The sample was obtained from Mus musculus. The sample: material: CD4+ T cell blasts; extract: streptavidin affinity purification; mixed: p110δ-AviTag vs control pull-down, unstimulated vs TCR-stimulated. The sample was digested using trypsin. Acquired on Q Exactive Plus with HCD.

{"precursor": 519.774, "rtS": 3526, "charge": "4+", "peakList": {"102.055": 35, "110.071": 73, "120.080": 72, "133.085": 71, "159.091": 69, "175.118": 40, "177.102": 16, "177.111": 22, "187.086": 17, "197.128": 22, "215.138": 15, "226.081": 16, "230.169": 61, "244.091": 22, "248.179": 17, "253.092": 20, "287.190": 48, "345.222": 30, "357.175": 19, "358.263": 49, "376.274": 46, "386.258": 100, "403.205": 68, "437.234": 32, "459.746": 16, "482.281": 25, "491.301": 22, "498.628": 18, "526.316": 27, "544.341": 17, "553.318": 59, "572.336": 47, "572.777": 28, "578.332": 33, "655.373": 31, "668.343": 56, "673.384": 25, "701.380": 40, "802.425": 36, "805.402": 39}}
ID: (+229.16)-GVWTELQDIHDAHGLR (confidence 99%)
Elemental formula: C89[13C]4H143N26[15N]O27 | Theoretical neutral mass: 2075.0751 Da | Share of listed intensity explained: 68% | Bonds covered: 12 of 15 | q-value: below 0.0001 | From protein: Aftiphilin (Aftph, Q80WT5) | Location: 696-711 | Organism: Mus musculus | Precursor neutral mass: 2075.067 Da | Order taken from the database: L6-D8, G14-L15
Annotated peaks: 102.055 -> imm. E, 110.071 -> imm. H, 159.091 -> imm. W, 175.118 -> y(1), 230.169 -> tag ion, 244.091 -> int. QD, 253.092 -> int. HD, 287.190 -> b(1), 345.222 -> y(3), 357.175 -> int. LQD, 358.263 -> a(2), 386.258 -> b(2), 403.205 -> y(7)²⁺, 459.746 -> y(8)²⁺, 482.281 -> y(4), 544.341 -> a(3), 553.318 -> y(5), 572.336 -> b(3), 572.777 -> y(10)-NH3²⁺, 655.373 -> b(4)-H2O, 668.343 -> y(6), 673.384 -> b(4), 802.425 -> b(5), 805.402 -> y(7)